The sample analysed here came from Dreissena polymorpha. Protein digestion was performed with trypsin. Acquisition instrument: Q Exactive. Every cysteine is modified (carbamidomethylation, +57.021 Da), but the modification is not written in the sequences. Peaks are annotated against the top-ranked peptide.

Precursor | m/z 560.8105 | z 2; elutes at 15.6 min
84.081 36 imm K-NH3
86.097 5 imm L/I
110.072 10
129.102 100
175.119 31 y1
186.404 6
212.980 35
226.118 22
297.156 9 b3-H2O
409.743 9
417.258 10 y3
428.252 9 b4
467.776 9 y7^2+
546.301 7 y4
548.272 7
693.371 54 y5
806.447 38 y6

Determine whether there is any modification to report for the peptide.
The answer is no.

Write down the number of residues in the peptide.
9 residues.

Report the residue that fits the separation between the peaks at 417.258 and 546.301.
A difference of 129.043 is observed; it matches glutamate (E), residue mass 129.043.

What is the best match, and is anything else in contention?
- ADKLFENKR, near certain